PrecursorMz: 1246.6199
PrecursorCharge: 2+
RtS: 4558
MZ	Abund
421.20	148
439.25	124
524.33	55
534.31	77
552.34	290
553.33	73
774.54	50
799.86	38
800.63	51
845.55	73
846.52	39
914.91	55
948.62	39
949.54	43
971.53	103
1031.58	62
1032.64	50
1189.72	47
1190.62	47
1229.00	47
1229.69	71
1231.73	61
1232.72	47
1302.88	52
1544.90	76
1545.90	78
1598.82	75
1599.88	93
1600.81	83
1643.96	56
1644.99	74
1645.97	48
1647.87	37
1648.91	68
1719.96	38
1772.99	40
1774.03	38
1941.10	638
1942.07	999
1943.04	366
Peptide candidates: {"DHSVIPAEVNQASLWAMYSVFK": "90%"}
Chemical formula: C114H170N28O33S
Precursor error: +1.9 ppm
Cleavages seen: 10 of 21
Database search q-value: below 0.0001
Precursor neutral mass: 2491.225 Da
Assignments:
421.20 → b4-H2O
439.25 → b4
524.33 → a5
534.31 → b5-H2O
552.34 → b5
553.33 → b5 iso1
774.54 → y6
845.55 → y7
846.52 → y7 iso1
948.62 → b9
1031.58 → y8
1032.64 → y8 iso1
1190.62 → b11
1231.73 → y10
1232.72 → y10 iso1
1302.88 → y11
1544.90 → y13
1545.90 → y13 iso1
1643.96 → y14
1647.87 → b15
1772.99 → y15
1774.03 → y15 iso1
1941.10 → y17

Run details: This sample is of Cutibacterium granulosum DSM 20700 origin. The protease used was trypsin. How were the spectra acquired? On Orbitrap Fusion Lumos, using CID. The fragment scans are low resolution (about ±0.5 m/z).